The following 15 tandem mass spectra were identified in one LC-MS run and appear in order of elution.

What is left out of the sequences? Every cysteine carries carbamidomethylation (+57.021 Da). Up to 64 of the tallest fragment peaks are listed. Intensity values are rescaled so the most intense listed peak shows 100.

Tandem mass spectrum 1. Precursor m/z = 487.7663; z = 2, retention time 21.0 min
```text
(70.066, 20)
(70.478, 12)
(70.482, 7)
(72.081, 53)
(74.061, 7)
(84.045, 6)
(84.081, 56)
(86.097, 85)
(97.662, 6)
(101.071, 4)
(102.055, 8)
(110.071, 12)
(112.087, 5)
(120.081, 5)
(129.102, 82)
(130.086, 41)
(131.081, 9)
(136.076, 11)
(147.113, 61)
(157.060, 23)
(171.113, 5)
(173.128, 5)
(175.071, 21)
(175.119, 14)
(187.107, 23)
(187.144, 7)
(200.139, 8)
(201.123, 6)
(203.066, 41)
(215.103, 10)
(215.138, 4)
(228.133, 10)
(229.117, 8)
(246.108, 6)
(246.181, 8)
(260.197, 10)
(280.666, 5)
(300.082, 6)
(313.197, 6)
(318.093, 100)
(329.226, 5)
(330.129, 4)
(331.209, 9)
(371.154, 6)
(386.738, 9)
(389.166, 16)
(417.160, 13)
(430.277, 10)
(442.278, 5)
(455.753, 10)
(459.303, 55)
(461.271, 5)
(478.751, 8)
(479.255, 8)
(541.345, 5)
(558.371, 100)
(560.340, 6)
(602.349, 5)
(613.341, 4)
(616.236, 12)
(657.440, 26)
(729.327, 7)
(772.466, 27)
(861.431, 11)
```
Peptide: SDDVVGRVK - 0.99
Formula: C40H71N13O15
Assigned peaks: y1 at 147.113, y2 at 246.181, y4 at 459.303, y5 at 558.371, y6 at 657.440, y6++ at 329.226, y7 at 772.466, y7++ at 386.738, b2 at 203.066, b3 at 318.093, b4 at 417.160, y1-H2O at 129.102, y1-NH3 at 130.086, y4-NH3 at 442.278, y5-NH3 at 541.345, b3-H2O at 300.082, a2 at 175.071, a4 at 389.166, parent-NH3++ at 479.255, int(DV-CO) at 187.107, int(DV) at 215.103, int(VGR) at 313.197, int(DDV) at 330.129, immonium V at 72.081, immonium K-NH3 at 84.081, immonium R-NH3 at 112.087

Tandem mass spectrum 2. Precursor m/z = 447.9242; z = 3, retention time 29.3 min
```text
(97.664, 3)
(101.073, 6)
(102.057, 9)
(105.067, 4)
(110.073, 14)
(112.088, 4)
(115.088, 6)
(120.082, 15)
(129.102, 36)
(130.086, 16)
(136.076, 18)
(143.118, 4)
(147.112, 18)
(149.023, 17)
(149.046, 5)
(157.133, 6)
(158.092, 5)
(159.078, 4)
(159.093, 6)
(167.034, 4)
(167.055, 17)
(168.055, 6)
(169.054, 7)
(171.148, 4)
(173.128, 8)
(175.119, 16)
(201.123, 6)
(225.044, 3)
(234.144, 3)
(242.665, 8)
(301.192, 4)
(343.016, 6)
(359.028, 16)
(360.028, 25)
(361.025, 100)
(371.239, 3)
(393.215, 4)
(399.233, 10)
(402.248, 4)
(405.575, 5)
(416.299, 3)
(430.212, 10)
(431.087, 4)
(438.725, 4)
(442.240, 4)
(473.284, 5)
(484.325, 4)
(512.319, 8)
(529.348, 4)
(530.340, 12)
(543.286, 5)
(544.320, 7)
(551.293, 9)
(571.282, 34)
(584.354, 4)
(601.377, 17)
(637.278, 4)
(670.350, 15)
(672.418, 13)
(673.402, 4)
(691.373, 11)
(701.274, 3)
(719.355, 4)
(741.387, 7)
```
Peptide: ERVGEVAANIRK - 0.99
Formula: C56H100N20O18
Assigned peaks: y1 at 147.112, y3 at 416.299, y4 at 530.340, y5 at 601.377, y5++ at 301.192, y6 at 672.418, b4 at 442.240, b5 at 571.282, b6 at 670.350, b7 at 741.387, y1-H2O at 129.102, y1-NH3 at 130.086, y5-NH3 at 584.354, a1 at 102.057, a5 at 543.286

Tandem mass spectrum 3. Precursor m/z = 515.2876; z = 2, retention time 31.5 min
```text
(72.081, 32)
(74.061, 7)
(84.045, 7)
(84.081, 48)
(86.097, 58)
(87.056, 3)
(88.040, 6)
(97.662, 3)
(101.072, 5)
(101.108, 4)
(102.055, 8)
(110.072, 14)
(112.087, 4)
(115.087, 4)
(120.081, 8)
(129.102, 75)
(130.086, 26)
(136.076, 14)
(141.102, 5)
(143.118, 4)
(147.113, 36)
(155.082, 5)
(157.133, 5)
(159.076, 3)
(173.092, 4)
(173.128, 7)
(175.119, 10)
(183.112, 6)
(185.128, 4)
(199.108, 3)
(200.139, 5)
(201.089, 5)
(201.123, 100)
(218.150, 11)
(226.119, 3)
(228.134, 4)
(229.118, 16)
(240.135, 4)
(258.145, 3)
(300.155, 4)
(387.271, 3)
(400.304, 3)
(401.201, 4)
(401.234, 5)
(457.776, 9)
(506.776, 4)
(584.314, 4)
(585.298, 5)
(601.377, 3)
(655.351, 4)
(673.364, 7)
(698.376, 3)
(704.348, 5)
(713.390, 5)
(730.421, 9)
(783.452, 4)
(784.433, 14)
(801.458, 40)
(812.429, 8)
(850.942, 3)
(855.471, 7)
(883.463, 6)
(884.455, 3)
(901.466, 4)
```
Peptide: DIAERLNAK - 0.99
Formula: C43H76N14O15
Assigned peaks: y1 at 147.113, y2 at 218.150, y5 at 601.377, y6 at 730.421, y7 at 801.458, y7++ at 401.234, y8++ at 457.776, b2 at 229.118, b3 at 300.155, b5 at 585.298, b6 at 698.376, b7 at 812.429, b8 at 883.463, y1-H2O at 129.102, y1-NH3 at 130.086, y2-H2O at 200.139, y6-NH3 at 713.390, y7-H2O at 783.452, y7-NH3 at 784.433, a1 at 88.040, a2 at 201.123, a8 at 855.471, parent-NH3++ at 506.776, int(IA-CO) at 157.133, int(IA) at 185.128, int(LN) at 228.134, immonium E-H2O at 84.045, immonium K-NH3 at 84.081, immonium L/I at 86.097, immonium N at 87.056, immonium K at 101.108, immonium E at 102.055, immonium R-NH3 at 112.087

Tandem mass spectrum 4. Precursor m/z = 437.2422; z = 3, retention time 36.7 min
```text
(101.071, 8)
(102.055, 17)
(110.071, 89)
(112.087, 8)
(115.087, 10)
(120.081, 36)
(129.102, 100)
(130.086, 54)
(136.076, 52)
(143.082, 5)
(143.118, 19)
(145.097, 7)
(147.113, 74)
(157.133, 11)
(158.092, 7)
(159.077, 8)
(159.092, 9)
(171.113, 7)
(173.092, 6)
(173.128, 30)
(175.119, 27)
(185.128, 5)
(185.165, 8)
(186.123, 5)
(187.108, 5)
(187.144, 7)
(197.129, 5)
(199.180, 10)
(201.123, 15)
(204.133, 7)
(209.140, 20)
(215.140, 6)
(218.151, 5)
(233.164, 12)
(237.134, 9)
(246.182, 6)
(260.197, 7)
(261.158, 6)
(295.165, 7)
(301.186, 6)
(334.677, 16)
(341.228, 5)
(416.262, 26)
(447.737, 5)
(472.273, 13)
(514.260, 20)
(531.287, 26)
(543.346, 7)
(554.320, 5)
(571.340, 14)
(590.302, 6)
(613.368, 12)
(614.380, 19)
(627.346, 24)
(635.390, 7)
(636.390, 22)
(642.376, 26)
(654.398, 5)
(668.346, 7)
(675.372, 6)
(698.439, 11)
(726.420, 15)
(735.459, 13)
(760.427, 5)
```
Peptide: RLAMVAHDGIAR - 0.99
Formula: C55H96N20O15S
Assigned peaks: y1 at 175.119, y4 at 416.262, y5 at 531.287, y6 at 668.346, y6++ at 334.677, b3 at 341.228, b4 at 472.273, b5 at 571.340, b6 at 642.376, b8++ at 447.737, y1-NH3 at 158.092, y5-NH3 at 514.260, b5-NH3 at 554.320, a5 at 543.346, a6 at 614.380, immonium H at 110.071, immonium R-NH3 at 112.087

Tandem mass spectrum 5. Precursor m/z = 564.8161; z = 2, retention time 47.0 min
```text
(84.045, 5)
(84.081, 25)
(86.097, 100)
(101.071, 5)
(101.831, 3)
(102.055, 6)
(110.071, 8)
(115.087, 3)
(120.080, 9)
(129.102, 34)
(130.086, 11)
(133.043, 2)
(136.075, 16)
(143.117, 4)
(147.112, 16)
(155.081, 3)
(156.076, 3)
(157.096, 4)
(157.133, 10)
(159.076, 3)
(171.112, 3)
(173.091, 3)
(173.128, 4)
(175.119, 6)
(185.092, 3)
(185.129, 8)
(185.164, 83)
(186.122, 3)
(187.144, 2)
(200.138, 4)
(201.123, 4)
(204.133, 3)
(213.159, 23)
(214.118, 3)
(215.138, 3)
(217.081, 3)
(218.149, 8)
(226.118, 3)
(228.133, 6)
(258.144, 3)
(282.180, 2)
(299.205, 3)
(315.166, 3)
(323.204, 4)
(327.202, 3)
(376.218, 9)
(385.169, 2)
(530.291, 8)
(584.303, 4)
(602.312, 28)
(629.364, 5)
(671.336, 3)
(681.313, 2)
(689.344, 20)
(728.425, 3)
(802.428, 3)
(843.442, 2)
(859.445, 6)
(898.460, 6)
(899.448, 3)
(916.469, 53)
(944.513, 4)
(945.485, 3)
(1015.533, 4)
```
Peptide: LVGGLSPEGTAK - 0.99
Formula: C49H85N13O17
Assigned peaks: y1 at 147.112, y2 at 218.149, y4 at 376.218, y6 at 602.312, y7 at 689.344, y8 at 802.428, y9 at 859.445, y10 at 916.469, y11 at 1015.533, b2 at 213.159, b4 at 327.202, y1-H2O at 129.102, y1-NH3 at 130.086, y2-H2O at 200.138, y2-NH3 at 201.123, y6-H2O at 584.303, y7-H2O at 671.336, y10-H2O at 898.460, y10-NH3 at 899.448, a2 at 185.164, a4 at 299.205, int(GL-CO) at 143.117, int(TA-H2O) at 155.081, int(VG) at 157.096, int(GT) at 159.076, int(GL) at 171.112, int(TA) at 173.091, int(SP) at 185.092, int(VGG) at 214.118, int(GGL) at 228.133, int(GLS) at 258.144, int(GGLS) at 315.166, int(PEGT) at 385.169, immonium E-H2O at 84.045, immonium K-NH3 at 84.081, immonium L/I at 86.097, immonium E at 102.055

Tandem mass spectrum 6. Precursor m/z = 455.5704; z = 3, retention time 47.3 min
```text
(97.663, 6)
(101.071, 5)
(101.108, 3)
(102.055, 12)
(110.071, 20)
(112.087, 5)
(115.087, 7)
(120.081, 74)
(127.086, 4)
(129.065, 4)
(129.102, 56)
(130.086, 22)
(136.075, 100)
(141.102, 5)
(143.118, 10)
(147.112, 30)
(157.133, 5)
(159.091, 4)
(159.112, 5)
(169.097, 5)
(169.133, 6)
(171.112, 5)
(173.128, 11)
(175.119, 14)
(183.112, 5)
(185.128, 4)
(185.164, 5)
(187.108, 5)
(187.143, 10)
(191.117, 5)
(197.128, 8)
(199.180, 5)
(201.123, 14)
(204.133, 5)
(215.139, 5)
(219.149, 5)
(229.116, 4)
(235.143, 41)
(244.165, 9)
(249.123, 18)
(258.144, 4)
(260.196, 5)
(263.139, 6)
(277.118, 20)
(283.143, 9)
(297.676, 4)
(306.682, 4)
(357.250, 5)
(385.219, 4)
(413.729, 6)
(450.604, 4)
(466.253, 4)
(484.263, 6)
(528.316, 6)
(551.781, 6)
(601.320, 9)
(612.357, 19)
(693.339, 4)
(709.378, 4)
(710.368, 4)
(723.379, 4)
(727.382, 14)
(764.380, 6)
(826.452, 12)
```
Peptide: YVFEVDTRAHK - 0.99
Formula: C62H93N17O18
Assigned peaks: y1 at 147.112, y5 at 612.357, y5++ at 306.682, y6 at 727.382, y7 at 826.452, y7++ at 413.729, y9++ at 551.781, y10++ at 601.320, b2 at 263.139, y1-H2O at 129.102, y1-NH3 at 130.086, y5-H2O++ at 297.676, y6-H2O at 709.378, a2 at 235.143, int(EV-CO) at 201.123, int(EV) at 229.116, int(FE-CO) at 249.123, int(FE) at 277.118, int(TRAH) at 466.253, immonium K at 101.108, immonium E at 102.055, immonium H at 110.071, immonium R-NH3 at 112.087, immonium F at 120.081, immonium Y at 136.075

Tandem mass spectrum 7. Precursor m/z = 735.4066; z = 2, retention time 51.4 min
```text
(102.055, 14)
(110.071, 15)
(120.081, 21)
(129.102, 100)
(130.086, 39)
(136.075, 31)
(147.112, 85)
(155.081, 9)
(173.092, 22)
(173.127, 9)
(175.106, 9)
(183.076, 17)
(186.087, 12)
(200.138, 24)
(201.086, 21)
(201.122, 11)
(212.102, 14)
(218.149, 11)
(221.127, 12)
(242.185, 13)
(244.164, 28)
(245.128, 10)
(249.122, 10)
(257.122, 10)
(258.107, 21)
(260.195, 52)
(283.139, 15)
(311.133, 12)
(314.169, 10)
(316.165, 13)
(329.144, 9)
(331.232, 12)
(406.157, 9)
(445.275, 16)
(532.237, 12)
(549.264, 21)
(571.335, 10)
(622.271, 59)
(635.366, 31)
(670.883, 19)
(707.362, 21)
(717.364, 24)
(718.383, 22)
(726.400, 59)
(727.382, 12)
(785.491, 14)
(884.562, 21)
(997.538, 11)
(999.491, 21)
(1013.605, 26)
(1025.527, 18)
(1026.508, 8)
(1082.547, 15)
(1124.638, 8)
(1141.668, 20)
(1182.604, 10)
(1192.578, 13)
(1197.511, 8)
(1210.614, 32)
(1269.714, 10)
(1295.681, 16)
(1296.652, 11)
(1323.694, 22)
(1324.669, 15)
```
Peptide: EAGAQEVRLAGQLK - 0.99
Formula: C62H108N20O21
Assigned peaks: y1 at 147.112, y2 at 260.195, y4 at 445.275, y7 at 785.491, y8 at 884.562, y9 at 1013.605, y10 at 1141.668, y10++ at 571.335, y12 at 1269.714, y12++ at 635.366, y13++ at 670.883, b2 at 201.086, b3 at 258.107, b4 at 329.144, b10 at 1025.527, b11 at 1082.547, b12 at 1210.614, b13 at 1323.694, y1-H2O at 129.102, y1-NH3 at 130.086, y2-H2O at 242.185, y10-NH3 at 1124.638, b2-H2O at 183.076, b4-H2O at 311.133, a1 at 102.055, a2 at 173.092, a10 at 997.538, parent-H2O++ at 726.400, int(GQ) at 186.087, int(GAQ) at 257.122

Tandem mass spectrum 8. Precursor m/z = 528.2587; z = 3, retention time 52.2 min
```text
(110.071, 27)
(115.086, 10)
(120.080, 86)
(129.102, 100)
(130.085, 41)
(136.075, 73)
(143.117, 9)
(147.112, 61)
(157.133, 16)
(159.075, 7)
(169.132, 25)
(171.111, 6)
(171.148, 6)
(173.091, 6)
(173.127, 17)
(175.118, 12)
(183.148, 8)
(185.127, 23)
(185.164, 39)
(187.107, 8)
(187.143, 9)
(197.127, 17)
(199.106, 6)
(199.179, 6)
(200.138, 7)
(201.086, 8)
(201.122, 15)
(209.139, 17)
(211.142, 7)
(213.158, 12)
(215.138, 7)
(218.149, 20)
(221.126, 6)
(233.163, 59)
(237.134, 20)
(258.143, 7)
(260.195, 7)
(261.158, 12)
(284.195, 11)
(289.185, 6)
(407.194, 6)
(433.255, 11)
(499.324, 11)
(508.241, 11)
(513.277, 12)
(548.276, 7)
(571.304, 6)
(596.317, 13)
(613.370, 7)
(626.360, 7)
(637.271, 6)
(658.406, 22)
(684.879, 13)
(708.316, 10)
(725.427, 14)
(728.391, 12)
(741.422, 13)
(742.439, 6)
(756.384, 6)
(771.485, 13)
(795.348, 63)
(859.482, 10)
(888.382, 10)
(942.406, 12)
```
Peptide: HVPVYVDDSMVGHK - 0.90
Formula: C70H107N19O21S
Assigned peaks: y1 at 147.112, y5 at 571.304, y8 at 888.382, b2 at 237.134, b4 at 433.255, b5 at 596.317, y1-H2O at 129.102, y1-NH3 at 130.085, a2 at 209.139, immonium H at 110.071, immonium Y at 136.075

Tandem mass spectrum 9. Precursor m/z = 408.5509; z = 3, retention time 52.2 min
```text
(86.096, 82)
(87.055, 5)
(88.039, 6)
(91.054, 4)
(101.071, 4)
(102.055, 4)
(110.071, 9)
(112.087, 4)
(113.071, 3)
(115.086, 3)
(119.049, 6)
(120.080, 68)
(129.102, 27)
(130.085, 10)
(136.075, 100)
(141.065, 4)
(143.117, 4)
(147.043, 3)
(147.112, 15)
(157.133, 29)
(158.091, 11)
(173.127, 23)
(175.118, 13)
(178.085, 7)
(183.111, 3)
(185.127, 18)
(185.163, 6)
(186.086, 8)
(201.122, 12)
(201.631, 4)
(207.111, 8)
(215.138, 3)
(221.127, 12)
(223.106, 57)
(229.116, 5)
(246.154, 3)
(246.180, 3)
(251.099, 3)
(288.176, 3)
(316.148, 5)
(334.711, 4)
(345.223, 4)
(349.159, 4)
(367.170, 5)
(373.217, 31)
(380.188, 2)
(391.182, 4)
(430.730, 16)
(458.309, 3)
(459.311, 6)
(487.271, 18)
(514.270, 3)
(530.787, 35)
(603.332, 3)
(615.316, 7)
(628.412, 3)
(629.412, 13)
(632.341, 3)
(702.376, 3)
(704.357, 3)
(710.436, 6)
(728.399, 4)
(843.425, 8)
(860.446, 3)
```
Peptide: YSIDLTERAR - 0.99
Formula: C52H86N16O18
Assigned peaks: y1 at 175.118, y2 at 246.154, y3++ at 201.631, y5 at 632.341, y6++ at 373.217, y7 at 860.446, y7++ at 430.730, y8++ at 487.271, y9++ at 530.787, b2 at 251.099, y1-NH3 at 158.091, y4-NH3 at 514.270, y5-NH3 at 615.316, y6-NH3 at 728.399, y7-NH3 at 843.425, a2 at 223.106, int(SI-CO) at 173.127, int(SI-H2O) at 183.111, int(SI) at 201.122, int(LT) at 215.138, int(ID) at 229.116, int(SID) at 316.148, immonium L/I at 86.096, immonium D at 88.039, immonium E at 102.055, immonium R-NH3 at 112.087, immonium Y at 136.075

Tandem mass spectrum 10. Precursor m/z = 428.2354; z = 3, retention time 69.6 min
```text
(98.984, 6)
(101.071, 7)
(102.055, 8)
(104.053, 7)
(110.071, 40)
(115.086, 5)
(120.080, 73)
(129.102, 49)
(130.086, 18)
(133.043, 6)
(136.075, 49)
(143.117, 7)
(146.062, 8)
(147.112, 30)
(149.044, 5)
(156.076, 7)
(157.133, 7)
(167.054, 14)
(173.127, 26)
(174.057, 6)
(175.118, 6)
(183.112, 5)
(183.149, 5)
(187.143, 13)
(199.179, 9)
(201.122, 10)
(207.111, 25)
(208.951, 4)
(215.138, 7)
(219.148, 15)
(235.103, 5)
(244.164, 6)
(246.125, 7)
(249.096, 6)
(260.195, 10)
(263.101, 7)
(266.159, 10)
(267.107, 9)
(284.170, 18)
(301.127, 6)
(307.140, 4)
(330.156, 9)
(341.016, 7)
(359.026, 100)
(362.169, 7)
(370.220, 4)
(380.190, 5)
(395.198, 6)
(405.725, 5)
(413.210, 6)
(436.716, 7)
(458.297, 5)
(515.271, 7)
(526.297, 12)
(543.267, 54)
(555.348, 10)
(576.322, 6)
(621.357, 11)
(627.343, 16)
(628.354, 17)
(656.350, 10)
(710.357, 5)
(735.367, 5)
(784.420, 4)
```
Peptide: [Acetyl]-MRVNITLEHK - 0.99
Formula: C55H95N17O16S
Assigned peaks: y1 at 147.112, y2 at 284.170, y3 at 413.210, y3++ at 207.111, y4 at 526.297, y5 at 627.343, b1 at 174.057, b2 at 330.156, b4 at 543.267, b5 at 656.350, y1-H2O at 129.102, y1-NH3 at 130.086, y2-H2O at 266.159, y3-H2O at 395.198, a1 at 146.062, a4 at 515.271, a5 at 628.354, int(RVN) at 370.220, int(LEH) at 380.190, immonium E at 102.055, immonium M at 104.053, immonium H at 110.071

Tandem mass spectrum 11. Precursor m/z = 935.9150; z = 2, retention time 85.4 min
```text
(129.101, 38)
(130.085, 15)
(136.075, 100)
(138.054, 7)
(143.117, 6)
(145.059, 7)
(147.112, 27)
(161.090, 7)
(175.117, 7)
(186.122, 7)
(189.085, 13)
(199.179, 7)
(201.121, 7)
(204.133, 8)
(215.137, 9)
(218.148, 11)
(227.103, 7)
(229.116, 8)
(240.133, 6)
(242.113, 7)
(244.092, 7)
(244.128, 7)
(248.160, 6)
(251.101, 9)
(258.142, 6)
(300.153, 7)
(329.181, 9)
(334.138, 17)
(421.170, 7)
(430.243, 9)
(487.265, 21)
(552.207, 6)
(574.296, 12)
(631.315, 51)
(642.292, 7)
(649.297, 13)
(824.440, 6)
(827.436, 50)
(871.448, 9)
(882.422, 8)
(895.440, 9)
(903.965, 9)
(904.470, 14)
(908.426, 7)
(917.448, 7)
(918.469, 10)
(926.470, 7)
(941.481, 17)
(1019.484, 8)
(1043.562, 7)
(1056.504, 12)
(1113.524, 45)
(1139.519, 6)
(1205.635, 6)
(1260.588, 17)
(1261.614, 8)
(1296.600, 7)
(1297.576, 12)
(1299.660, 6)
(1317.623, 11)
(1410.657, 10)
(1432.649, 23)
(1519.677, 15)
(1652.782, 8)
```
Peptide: STYSDGFGDNPVGSGPWK - 0.99
Formula: C83H115N21O29
Assigned peaks: y1 at 147.112, y3 at 430.243, y4 at 487.265, y5 at 574.296, y6 at 631.315, y8 at 827.436, y9 at 941.481, y10 at 1056.504, y11 at 1113.524, y12 at 1260.588, y13 at 1317.623, y14 at 1432.649, y15 at 1519.677, b2 at 189.085, y1-H2O at 129.101, y1-NH3 at 130.085, b3-H2O at 334.138, b4-H2O at 421.170, a2 at 161.090, int(GS) at 145.059, int(SGP) at 242.113, int(VGS) at 244.128, int(YS) at 251.101, immonium Y at 136.075

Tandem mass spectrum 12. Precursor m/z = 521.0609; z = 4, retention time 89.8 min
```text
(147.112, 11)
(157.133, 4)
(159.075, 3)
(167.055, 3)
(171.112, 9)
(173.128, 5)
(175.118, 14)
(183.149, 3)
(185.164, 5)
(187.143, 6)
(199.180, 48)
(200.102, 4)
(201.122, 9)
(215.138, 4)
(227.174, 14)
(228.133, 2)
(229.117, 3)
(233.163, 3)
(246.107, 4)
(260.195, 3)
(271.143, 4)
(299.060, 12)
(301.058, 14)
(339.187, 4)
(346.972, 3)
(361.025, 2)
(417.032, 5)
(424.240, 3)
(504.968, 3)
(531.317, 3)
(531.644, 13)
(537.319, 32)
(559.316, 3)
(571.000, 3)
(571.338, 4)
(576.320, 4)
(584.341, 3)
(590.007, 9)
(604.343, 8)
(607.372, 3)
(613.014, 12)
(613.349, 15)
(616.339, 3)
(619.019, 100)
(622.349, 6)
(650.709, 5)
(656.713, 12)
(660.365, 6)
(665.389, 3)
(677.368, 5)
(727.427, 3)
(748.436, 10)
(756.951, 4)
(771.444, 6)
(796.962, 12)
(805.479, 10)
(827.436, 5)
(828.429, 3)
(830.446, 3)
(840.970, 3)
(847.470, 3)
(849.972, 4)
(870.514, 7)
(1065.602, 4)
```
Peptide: LLSGTPPTRVLVGLTSTGRR - 0.99
Formula: C90H161N29O27
Assigned peaks: y1 at 175.118, y5 at 576.320, y6 at 677.368, y6++ at 339.187, y8 at 847.470, y8++ at 424.240, y14++ at 756.951, y14+++ at 504.968, y15++ at 805.479, y15+++ at 537.319, y16+++ at 571.000, y17+++ at 590.007, y18+++ at 619.019, y19+++ at 656.713, b2 at 227.174, b16++ at 796.962, y8-NH3 at 830.446, y11-NH3++ at 571.338, y14-NH3++ at 748.436, a2 at 199.180, int(GT) at 159.075, int(GL) at 171.112, int(LS-CO) at 173.128, int(LT-CO) at 187.143, int(LS) at 201.122, int(LT) at 215.138, int(SGT) at 246.107

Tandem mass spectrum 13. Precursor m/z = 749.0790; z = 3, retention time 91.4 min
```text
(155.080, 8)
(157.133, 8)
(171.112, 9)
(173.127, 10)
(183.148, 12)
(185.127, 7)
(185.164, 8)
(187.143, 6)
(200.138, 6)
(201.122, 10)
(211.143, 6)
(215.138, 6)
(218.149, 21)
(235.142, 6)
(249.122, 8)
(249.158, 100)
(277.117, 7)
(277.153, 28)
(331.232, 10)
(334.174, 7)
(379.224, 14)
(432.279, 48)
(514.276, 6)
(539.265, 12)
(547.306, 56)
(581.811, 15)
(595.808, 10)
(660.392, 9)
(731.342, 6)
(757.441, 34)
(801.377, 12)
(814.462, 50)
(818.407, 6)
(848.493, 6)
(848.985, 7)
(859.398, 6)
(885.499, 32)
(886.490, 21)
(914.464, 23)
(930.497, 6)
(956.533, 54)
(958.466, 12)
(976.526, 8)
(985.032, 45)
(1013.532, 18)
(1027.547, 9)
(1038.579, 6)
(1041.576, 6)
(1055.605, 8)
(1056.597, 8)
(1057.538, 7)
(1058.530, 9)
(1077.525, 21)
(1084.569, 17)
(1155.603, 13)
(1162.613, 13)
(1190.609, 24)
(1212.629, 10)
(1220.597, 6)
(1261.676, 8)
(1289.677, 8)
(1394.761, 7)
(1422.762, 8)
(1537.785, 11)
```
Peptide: YLGSEGIRSNLVAAGPIDTIAK - 0.99
Formula: C99H165N27O32
Assigned peaks: y2 at 218.149, y3 at 331.232, y4 at 432.279, y5 at 547.306, y6 at 660.392, y7 at 757.441, y7++ at 379.224, y8 at 814.462, y9 at 885.499, y10 at 956.533, y11 at 1055.605, y17++ at 848.493, y20++ at 985.032, y21++ at 1041.576, b2 at 277.153, b3 at 334.174, b10 at 1077.525, b10++ at 539.265, b11 at 1190.609, b11++ at 595.808, b12 at 1289.677, y2-H2O at 200.138, y2-NH3 at 201.122, y11-NH3 at 1038.579, y20-NH3++ at 976.526, a2 at 249.158, a11 at 1162.613, a12 at 1261.676, int(GP) at 155.080, int(IA-CO) at 157.133, int(LG) at 171.112, int(PI-CO) at 183.148, int(IA) at 185.127, int(TI-CO) at 187.143, int(PI) at 211.143, int(TI) at 215.138

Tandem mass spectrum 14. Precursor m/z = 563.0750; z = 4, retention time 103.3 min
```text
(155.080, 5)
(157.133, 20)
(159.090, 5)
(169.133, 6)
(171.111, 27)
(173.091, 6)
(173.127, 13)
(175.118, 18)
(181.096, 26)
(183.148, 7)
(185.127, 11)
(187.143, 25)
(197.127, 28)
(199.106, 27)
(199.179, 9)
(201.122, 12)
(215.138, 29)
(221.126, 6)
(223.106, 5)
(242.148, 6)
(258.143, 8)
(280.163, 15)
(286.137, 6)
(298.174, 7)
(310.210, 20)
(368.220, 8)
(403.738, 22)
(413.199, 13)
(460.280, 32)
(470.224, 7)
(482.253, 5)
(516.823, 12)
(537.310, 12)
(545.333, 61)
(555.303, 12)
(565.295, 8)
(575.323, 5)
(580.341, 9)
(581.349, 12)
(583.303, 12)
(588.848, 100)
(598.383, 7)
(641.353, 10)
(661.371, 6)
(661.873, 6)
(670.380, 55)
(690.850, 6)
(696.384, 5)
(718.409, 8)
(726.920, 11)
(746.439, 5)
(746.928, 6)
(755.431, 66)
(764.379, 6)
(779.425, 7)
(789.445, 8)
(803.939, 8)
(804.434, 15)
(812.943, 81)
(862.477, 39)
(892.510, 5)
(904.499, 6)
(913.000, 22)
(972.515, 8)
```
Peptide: LTIPTVDGLYSGLIAHPRVAR - 0.99
Formula: C102H169N29O28
Assigned peaks: y1 at 175.118, y6++ at 368.220, y7++ at 403.738, y8++ at 460.280, y9++ at 516.823, y10++ at 545.333, y11++ at 588.848, y12++ at 670.380, y13++ at 726.920, y14++ at 755.431, y15++ at 812.943, y16++ at 862.477, y16+++ at 575.323, y17++ at 913.000, y18+++ at 641.353, b2 at 215.138, y5-NH3 at 581.349, y6-NH3 at 718.409, y7-NH3 at 789.445, y12-H2O++ at 661.371, y15-H2O++ at 803.939, y15-NH3++ at 804.434, b2-H2O at 197.127, b3-H2O at 310.210, b8-H2O at 779.425, b9-H2O at 892.510, a2 at 187.143, int(IA-CO) at 157.133, int(GL) at 171.111, int(TV-CO) at 173.127, int(PT-H2O) at 181.096, int(IA) at 185.127, int(PT) at 199.106, int(TV) at 201.122, int(SGL) at 258.143, int(PTV-H2O) at 280.163, int(DGL) at 286.137, int(PTV) at 298.174, int(PTVD) at 413.199, int(PTVDG) at 470.224, int(PTVDGL) at 583.303, y12-H2O++ iso1 at 661.873

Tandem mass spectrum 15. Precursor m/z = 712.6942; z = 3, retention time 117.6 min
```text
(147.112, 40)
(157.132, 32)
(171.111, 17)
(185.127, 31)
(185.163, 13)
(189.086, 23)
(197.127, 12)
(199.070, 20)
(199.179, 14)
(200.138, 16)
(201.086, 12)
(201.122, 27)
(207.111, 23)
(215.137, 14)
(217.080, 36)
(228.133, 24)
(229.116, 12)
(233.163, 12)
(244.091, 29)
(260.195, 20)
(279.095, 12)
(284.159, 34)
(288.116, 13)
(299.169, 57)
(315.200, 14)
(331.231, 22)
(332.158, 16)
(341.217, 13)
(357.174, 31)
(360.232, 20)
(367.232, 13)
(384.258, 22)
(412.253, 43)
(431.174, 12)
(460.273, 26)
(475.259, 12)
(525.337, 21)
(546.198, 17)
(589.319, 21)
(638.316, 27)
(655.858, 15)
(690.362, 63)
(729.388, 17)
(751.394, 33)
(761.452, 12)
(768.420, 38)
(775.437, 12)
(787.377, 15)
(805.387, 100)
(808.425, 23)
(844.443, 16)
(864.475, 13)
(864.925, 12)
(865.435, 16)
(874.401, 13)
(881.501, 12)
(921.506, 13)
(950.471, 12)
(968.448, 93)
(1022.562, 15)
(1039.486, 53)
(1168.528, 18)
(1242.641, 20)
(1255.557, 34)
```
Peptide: LANLINELSEAYDTEEALK - 0.99
Formula: C93H150N22O35
Assigned peaks: y1 at 147.112, y2 at 260.195, y3 at 331.231, y4 at 460.273, y5 at 589.319, y6 at 690.362, y7 at 805.387, y8 at 968.448, y9 at 1039.486, y10 at 1168.528, y11 at 1255.557, b2 at 185.127, b3 at 299.169, b4 at 412.253, b5 at 525.337, b7 at 768.420, b8 at 881.501, y7-H2O at 787.377, b7-NH3 at 751.394, b8-NH3 at 864.475, a2 at 157.132, a4 at 384.258, int(SE-CO) at 189.086, int(SE-H2O) at 199.070, int(NL-CO) at 200.138, int(EA) at 201.086, int(LS) at 201.122, int(SE) at 217.080, int(NL) at 228.133, int(NE) at 244.091, int(YD) at 279.095, int(SEA) at 288.116, int(NLI) at 341.217, int(INE) at 357.174, int(TEEA) at 431.174

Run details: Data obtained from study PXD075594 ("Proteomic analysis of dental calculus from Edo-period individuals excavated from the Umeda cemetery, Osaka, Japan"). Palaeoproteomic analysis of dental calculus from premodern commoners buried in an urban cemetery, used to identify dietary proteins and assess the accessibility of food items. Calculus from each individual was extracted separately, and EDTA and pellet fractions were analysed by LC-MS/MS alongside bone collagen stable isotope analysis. Sample conditions: organism: Homo sapiens; material: dental calculus (archaeological). The protease here was trypsin. MS/MS on Q Exactive Plus, fragmentation by HCD.